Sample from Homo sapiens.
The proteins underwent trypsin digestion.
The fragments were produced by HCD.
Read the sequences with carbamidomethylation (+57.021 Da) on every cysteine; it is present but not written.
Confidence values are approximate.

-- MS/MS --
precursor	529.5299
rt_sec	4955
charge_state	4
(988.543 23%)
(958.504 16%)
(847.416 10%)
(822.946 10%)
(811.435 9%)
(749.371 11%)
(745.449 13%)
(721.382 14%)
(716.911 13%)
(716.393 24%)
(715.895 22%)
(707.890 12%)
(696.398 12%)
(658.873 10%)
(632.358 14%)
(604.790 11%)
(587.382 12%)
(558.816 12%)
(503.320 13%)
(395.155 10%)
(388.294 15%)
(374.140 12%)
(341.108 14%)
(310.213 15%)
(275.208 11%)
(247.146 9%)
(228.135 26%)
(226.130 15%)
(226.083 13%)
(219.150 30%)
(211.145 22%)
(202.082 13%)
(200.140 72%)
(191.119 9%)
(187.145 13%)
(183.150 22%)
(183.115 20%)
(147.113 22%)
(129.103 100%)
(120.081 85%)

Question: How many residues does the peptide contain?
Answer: 18 residues.

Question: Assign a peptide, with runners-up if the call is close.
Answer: NLENDVNSLKDQLEDLKK (confidence 0.99)

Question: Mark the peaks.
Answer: y1-H2O = 129.103; y1 = 147.113; a2 = 200.140; b2 = 228.135; y2 = 275.208; y3 = 388.294; y4 = 503.320; y9++ = 558.816; y5 = 632.358; y11++ = 658.873; y12++ = 715.895; y12++ M+1 = 716.393; y6 = 745.449; y14++ = 822.946; y8 = 988.543

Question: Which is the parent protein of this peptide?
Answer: Rho-associated protein kinase 2 (ROCK2, O75116), residues 528 to 545.